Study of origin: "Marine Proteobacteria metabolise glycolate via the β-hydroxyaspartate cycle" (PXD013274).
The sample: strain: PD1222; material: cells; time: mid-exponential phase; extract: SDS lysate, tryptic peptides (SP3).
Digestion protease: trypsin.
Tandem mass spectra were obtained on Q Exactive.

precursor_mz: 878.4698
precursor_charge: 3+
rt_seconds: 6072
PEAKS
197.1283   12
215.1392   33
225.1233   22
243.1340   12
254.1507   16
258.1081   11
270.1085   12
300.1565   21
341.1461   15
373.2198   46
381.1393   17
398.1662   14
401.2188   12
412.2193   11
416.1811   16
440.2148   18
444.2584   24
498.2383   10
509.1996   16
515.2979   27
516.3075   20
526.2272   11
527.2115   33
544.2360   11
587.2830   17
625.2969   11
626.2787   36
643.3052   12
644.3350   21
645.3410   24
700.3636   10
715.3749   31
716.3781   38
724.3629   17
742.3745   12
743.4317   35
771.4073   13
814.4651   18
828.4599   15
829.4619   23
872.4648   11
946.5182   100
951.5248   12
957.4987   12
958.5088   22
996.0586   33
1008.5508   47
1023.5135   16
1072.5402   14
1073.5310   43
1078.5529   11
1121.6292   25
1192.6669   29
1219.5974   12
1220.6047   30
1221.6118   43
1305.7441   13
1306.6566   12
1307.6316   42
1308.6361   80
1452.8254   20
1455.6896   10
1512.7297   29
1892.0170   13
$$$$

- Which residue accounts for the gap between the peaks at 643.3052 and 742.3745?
  Measured gap 99.0693 versus residue mass 99.0684: a match to valine (V).

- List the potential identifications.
  QGTEQVVPADGVFIAIGHAPASELVK [secure, 99%]

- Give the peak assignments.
  197.1283 int. VP, 258.1081 int. EQ, 270.1085 b3-NH3, 341.1461 int. PADG, 398.1662 b4-H2O, 416.1811 b4, 440.2148 int. PADGV, 526.2272 b5-H2O, 527.2115 b5-NH3, 544.2360 b5, 587.2830 int. PADGVF, 625.2969 b6-H2O, 626.2787 b6-NH3, 643.3052 b6, 724.3629 b7-H2O, 742.3745 b7, 743.4317 y7, 814.4651 y8, 872.4648 parent-H2O^3, 946.5182 y19^2, 951.5248 y9, 996.0586 y20^2, 1008.5508 y10, 1121.6292 y11, 1192.6669 y12, 1305.7441 y13, 1452.8254 y14, 1892.0170 y19
Probably co-isolated: ELGFSFDELAEAAPTR, charge 2, m/z 876.93; its peaks: 243.1340 b2, 300.1565 b3, 373.2198 y3, 444.2584 y4, 515.2979 y5, 644.3350 y6, 715.3749 y7, 828.4599 y8, 957.4987 y9, 1219.5974 y11